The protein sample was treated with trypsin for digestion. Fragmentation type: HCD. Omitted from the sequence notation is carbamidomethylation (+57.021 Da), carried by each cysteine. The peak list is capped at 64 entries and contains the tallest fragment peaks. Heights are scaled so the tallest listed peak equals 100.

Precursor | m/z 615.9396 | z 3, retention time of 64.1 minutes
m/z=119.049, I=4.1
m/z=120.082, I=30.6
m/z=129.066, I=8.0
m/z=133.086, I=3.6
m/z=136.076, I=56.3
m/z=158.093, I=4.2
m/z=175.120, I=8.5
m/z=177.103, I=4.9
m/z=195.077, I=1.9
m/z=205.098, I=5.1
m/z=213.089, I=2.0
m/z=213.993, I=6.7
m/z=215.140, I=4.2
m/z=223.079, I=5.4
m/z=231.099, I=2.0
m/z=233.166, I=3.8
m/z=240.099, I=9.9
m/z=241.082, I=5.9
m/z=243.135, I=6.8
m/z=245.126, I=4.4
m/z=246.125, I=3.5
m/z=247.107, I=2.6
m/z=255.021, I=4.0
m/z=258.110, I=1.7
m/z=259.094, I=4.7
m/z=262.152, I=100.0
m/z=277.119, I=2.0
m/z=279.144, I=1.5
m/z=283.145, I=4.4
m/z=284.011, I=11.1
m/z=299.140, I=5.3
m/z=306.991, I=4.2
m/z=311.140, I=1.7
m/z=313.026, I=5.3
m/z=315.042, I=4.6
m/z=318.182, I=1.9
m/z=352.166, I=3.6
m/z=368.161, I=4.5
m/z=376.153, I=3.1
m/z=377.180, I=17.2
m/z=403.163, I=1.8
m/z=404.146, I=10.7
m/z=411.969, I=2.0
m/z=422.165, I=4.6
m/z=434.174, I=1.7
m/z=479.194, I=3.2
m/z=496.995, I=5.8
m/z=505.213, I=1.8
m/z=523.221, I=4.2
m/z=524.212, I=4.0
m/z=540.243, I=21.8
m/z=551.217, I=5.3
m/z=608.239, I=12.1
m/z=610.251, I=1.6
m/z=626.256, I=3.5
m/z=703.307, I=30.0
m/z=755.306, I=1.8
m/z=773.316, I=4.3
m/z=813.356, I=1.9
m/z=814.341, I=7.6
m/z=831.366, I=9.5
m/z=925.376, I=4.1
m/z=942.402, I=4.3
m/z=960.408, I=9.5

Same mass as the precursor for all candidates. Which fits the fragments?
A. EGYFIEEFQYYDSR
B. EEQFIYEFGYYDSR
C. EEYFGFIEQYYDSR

Choice C, EEYFGFIEQYYDSR.

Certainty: high, 99%
Matched peaks: 175.12 -> y1 | 262.15 -> y2 | 377.18 -> y3 | 540.24 -> y4 | 703.31 -> y5 | 831.37 -> y6 | 960.41 -> y7 | 259.09 -> b2 | 773.32 -> b6 | 158.09 -> y1-NH3 | 245.13 -> y2-NH3 | 523.22 -> y4-NH3 | 813.36 -> y6-H2O | 814.34 -> y6-NH3 | 942.40 -> y7-H2O | 241.08 -> b2-H2O | 404.15 -> b3-H2O | 551.22 -> b4-H2O | 608.24 -> b5-H2O | 755.31 -> b6-H2O | 231.10 -> a2 | 177.10 -> FG-CO internal | 205.10 -> FG internal | 215.14 -> IE-CO internal | 240.10 -> EQ-H2O internal | 243.14 -> IE internal | 258.11 -> EQ internal | 283.15 -> YF-CO internal | 311.14 -> YF internal | 318.18 -> GFI internal | 352.17 -> FGF internal | 368.16 -> YFG internal | 120.08 -> immonium F | 136.08 -> immonium Y